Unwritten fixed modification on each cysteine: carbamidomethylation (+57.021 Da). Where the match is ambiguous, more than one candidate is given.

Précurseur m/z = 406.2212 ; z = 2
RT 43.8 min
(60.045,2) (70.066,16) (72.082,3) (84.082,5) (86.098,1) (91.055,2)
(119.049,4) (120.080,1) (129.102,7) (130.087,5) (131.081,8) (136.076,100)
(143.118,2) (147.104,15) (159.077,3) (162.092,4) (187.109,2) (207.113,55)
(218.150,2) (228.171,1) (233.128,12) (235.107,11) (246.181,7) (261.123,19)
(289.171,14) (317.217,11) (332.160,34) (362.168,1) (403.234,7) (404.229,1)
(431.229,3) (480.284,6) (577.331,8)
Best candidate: YAPYAVK - 98%
Modifications: none; Calculated mass: 810.4276 Da; Precursor mass error: +0.3 ppm; Matched intensity: 85%; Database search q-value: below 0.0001; From protein: Aspartate-semialdehyde dehydrogenase (asd, A0A0H2ZNR4); Residues: 80-86; Observed mass: 810.428 Da; Stretches of unproven order: Y1-A2, V6-K7
Annotated peaks:
70.066: imm. P
72.082: imm. V
84.082: imm. K-NH3
129.102: y1-H2O
130.087: y1-NH3
136.076: imm. Y
207.113: a2
228.171: y2-H2O
233.128: internal-PY-CO
235.107: b2
246.181: y2
261.123: internal-PY
289.171: y5++
317.217: y3
332.160: b3
431.229: internal-PYAV
480.284: y4
577.331: y5

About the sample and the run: The study's record names Streptococcus pneumoniae TIGR4 and Streptococcus pneumoniae D39. Peptides were generated by digestion with trypsin. Mass spectrometer: Q Exactive HF.